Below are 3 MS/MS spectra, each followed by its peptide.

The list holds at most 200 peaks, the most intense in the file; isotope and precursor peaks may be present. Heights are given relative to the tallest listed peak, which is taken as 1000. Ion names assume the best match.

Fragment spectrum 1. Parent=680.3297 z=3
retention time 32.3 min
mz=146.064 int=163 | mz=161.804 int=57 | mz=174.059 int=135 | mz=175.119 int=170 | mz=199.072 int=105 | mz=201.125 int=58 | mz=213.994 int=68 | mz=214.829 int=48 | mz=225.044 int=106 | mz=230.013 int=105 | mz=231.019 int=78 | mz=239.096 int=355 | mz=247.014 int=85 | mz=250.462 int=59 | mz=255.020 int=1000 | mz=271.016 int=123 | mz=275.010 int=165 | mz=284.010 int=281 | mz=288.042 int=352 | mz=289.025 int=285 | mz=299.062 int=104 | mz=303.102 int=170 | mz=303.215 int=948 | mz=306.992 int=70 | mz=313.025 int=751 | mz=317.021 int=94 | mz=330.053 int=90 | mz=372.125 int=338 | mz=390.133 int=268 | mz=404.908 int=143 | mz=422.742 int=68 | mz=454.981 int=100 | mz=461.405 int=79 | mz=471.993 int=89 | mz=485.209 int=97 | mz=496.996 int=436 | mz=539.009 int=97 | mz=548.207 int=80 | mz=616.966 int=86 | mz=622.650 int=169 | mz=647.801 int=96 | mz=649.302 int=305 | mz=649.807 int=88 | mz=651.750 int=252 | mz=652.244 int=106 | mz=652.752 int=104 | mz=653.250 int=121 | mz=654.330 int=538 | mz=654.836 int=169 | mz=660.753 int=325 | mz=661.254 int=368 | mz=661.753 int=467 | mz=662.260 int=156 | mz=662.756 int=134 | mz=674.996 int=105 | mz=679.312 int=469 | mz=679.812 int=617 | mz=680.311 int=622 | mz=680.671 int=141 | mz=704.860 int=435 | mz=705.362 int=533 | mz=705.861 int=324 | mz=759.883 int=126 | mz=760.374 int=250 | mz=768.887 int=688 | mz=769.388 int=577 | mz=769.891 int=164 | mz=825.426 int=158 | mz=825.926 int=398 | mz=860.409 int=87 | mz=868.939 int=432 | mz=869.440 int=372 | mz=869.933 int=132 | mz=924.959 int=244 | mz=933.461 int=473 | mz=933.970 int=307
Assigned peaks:
146.064: a1+
174.059: b1+
175.119: y1+
303.102: b2+
303.215: y2+
372.125: b3-H2O+
390.133: b3+
485.209: b4-H2O+
622.650: y15+++
654.330: y10++
654.836: y10++ isotope
704.860: y11++
705.362: y11++ isotope
705.861: y11++ 2nd isotope
759.883: y12-H2O++
760.374: y12-NH3++
768.887: y12++
769.388: y12++ isotope
769.891: y12++ 2nd isotope
825.426: y13++
868.939: y14++
869.440: y14++ isotope
924.959: y15-NH3++
933.461: y15++
933.970: y15++ isotope
Leading candidate: [Acetyl]-MESLQTPQHRENQDKR [very strong]

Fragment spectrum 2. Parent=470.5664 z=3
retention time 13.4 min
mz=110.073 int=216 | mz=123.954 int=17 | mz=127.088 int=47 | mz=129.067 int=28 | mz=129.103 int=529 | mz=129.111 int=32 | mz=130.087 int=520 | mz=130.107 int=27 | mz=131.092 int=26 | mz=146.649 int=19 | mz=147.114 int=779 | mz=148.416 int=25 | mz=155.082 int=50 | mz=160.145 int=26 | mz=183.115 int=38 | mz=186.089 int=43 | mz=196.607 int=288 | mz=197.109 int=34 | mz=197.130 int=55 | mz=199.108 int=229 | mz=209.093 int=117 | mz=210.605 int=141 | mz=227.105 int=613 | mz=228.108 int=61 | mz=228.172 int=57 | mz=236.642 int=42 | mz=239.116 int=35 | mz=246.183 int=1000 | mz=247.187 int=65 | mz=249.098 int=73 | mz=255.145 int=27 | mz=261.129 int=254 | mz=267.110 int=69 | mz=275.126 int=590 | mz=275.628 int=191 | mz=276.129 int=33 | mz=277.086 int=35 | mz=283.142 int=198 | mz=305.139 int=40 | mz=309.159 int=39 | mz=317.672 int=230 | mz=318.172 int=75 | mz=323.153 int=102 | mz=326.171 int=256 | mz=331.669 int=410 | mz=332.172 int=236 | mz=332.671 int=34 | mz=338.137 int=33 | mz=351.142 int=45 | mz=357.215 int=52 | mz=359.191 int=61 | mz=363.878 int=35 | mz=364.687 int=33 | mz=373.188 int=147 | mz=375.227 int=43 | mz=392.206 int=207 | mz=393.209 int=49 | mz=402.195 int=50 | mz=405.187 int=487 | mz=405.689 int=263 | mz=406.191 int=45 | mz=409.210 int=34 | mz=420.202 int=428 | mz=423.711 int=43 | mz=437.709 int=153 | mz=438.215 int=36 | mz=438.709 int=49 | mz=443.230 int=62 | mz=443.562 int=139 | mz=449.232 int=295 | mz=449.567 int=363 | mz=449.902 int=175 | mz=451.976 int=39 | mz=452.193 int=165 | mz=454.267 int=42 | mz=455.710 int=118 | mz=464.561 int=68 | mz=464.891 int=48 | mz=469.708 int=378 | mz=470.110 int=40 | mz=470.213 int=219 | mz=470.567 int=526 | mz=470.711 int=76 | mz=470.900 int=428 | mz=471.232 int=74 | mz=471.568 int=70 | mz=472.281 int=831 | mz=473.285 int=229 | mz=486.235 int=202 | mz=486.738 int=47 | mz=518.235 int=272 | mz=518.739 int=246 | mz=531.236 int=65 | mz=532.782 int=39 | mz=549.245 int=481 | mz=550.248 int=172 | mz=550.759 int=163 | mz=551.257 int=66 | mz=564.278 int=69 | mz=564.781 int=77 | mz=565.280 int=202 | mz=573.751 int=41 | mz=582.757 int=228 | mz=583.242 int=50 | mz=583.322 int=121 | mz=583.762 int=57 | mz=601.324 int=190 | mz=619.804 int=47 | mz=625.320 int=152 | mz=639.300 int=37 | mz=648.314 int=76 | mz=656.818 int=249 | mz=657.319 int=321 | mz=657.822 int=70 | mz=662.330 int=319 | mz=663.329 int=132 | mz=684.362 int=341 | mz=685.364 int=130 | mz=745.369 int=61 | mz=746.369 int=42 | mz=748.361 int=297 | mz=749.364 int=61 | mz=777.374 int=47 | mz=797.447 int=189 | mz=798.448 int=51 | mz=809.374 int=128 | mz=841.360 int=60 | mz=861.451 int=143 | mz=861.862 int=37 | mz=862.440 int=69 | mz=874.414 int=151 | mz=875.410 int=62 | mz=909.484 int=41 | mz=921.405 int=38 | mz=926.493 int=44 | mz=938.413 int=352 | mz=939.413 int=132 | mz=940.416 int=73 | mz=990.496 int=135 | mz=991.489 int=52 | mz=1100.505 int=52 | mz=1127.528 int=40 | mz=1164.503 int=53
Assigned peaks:
110.073: immonium H
127.088: a2+
129.103: y1-H2O+
130.087: y1-NH3+
130.107: y1-H2O+ isotope
131.092: y1-NH3+ isotope
147.114: y1+
155.082: b2+
186.089: internal-GQ
199.108: internal-EP-CO
209.093: internal-EP-H2O
210.605: b4++
227.105: internal-EP
228.108: internal-EP isotope
228.172: y2-H2O+
236.642: y4++
239.116: internal-HE-CO
246.183: y2+
247.187: y2+ isotope
249.098: internal-HE-H2O
255.145: a3+
261.129: internal-LM[Oxidation]
267.110: internal-HE
275.126: b5++
275.628: b5++ isotope
276.129: b5++ 2nd isotope
277.086: internal-M[Oxidation]E
283.142: b3+
323.153: b6-NH3++
326.171: internal-PEV
331.669: b6++
332.172: b6++ isotope
332.671: b6++ 2nd isotope
357.215: y3-H2O+
375.227: y3+
392.206: a4+
393.209: a4+ isotope
402.195: b4-H2O+
405.187: b7++
405.689: b7++ isotope
406.191: b7++ 2nd isotope
420.202: b4+
438.215: y11+++
449.232: prec-CH4SO+++
449.567: prec-CH4SO+++ isotope
449.902: prec-CH4SO+++ 2nd isotope
452.193: internal-GQHE
454.267: y4-H2O+
464.561: prec-H2O+++
464.891: prec-H2O+++ isotope
470.567: prec+++
470.900: prec+++ isotope
471.232: prec+++ 2nd isotope
471.568: prec+++ 3rd isotope
472.281: y4+
473.285: y4+ isotope
518.235: b9++
518.739: b9++ isotope
531.236: b5-H2O+
549.245: b5+
550.248: b5+ isotope
564.278: y9++
564.781: y9++ isotope
573.751: b10-H2O++
582.757: b10++
601.324: y5+
656.818: y11++
657.319: y11++ isotope
657.822: y11++ 2nd isotope
662.330: b6+
663.329: b6+ isotope
684.362: y6-CH4SO+
685.364: y6-CH4SO+ isotope
745.369: b7-CH4SO+
746.369: b7-CH4SO+ isotope
748.361: y6+
749.364: y6+ isotope
797.447: y7-CH4SO+
798.448: y7-CH4SO+ isotope
809.374: b7+
861.451: y7+
874.414: b8-CH4SO+
875.410: b8-CH4SO+ isotope
926.493: y8-CH4SO+
938.413: b8+
939.413: b8+ isotope
940.416: b8+ 2nd isotope
990.496: y8+
1100.505: b10-CH4SO+
1164.503: b10+
Leading candidate: PGQHELM[Oxidation]EPEVK [very strong]

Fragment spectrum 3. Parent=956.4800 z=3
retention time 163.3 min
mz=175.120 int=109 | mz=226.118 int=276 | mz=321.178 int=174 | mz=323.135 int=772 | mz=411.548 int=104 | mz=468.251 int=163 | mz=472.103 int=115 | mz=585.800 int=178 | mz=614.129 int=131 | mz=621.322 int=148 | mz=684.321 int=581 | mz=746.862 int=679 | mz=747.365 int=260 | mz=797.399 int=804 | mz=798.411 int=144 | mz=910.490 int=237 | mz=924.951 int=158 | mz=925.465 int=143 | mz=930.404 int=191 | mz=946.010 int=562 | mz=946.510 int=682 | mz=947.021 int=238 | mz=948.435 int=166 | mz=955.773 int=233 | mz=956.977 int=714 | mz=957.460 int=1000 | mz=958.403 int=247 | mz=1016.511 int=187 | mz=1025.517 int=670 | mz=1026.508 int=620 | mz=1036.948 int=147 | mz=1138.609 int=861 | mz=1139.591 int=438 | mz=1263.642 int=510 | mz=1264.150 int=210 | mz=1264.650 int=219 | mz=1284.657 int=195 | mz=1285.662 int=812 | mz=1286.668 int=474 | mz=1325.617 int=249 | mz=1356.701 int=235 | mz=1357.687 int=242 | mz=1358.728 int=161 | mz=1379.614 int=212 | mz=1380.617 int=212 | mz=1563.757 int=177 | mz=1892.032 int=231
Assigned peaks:
226.118: internal-PQ
321.178: y3+
323.135: b3-H2O+
468.251: y4+
684.321: y6+
746.862: b14-H2O++
747.365: b14-H2O++ isotope
797.399: y7+
910.490: y8+
946.010: y17++
946.510: y17++ isotope
958.403: b9-H2O+
1025.517: y9+
1026.508: b19-H2O++
1138.609: y10+
1263.642: y23++
1264.150: y23++ isotope
1264.650: y23++ 2nd isotope
1285.662: y11+
1286.668: y11+ isotope
1356.701: y12+
1379.614: b13-H2O+
1380.617: b13-NH3+
1563.757: b15-H2O+
Leading candidate: EPNPQGESHPPLNLAFLDILSEFSSK with an M+1 precursor [strong]

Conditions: The sample was prepared from Homo sapiens. The proteins were cleaved with trypsin. Ion dissociation was performed by HCD.